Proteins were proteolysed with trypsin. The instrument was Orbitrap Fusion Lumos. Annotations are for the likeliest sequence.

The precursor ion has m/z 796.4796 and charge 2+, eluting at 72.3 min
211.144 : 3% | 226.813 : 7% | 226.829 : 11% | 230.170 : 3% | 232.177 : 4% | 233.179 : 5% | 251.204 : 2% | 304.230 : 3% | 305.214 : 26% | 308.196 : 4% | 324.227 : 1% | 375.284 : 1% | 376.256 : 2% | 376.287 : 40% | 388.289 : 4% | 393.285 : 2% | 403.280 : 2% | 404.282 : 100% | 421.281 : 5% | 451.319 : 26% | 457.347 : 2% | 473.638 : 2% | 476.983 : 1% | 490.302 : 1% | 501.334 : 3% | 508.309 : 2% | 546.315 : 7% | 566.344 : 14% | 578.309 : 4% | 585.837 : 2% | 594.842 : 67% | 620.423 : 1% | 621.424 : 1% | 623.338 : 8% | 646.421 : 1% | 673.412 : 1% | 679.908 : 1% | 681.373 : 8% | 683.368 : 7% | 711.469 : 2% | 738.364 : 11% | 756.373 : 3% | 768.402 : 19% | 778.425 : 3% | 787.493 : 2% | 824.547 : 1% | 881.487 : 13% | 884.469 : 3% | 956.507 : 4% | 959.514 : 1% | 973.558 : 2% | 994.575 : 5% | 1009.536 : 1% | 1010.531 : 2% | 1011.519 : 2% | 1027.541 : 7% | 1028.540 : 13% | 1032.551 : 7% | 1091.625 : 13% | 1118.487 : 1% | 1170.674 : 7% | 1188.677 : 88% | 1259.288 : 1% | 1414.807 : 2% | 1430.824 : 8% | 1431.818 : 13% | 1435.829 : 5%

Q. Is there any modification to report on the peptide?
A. Yes: a TMTpro tag on the N-terminus and a TMTpro tag on K9.

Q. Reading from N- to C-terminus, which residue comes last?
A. Lysine, symbol K.

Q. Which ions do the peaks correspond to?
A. 404.282 is b1, 1188.677 is y8, 594.842 is y8^2, 376.287 is a1, 305.214 is cleaved tag, 451.319 is y1, 768.402 is y4, 566.344 is y2, 1091.625 is y7, 881.487 is y5, 681.373 is y3, 623.338 is internal-PPLLSD, 546.315 is y7^2, 1170.674 is y8-H2O, 421.281 is internal-PPLL, 994.575 is y6, 308.196 is internal-PPL, 501.334 is b2, 211.144 is internal-PL, 711.469 is b4, 585.837 is y8-H2O^2, 508.309 is internal-PPLLS, 824.547 is b5, 324.227 is internal-PLL

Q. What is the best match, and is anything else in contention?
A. [TMTpro]-VPPLLSDDK[TMTpro], almost certain

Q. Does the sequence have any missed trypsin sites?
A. Count: 0.

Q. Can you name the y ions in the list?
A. y1, y2, y3, y4, y5, y6, y7 and y8.